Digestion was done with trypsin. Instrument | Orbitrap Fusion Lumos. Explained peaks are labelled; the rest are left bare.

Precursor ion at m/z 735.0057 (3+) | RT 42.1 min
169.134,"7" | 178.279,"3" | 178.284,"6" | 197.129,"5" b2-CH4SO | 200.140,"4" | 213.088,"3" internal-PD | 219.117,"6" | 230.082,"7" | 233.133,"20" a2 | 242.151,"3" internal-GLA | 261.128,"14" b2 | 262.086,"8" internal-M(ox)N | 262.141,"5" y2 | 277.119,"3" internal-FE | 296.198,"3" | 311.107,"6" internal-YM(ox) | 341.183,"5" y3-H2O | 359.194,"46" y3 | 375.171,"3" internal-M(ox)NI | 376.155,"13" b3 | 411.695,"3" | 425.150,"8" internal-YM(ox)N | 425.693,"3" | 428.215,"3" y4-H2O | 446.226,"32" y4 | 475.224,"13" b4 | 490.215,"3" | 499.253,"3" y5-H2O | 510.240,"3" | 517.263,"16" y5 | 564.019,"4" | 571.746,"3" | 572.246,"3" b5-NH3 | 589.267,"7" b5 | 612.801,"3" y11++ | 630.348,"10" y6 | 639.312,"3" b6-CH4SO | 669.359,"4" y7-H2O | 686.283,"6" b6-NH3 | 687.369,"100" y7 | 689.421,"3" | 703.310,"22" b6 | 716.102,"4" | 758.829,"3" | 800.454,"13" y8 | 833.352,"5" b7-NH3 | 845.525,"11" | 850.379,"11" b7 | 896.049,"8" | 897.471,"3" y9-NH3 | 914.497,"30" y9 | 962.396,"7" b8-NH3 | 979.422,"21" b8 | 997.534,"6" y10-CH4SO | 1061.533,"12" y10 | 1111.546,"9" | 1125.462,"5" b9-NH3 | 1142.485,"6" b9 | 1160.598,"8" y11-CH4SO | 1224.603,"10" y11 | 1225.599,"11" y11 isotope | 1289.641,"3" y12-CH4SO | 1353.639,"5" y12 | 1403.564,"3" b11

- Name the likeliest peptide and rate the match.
  M(ox)LDVNNFEYM(ox)NIGLASPDK
Confidence in the match: confident

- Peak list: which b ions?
  b2, b3, b4, b5, b6, b7, b8, b9 and b11.

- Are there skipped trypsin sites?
  None present.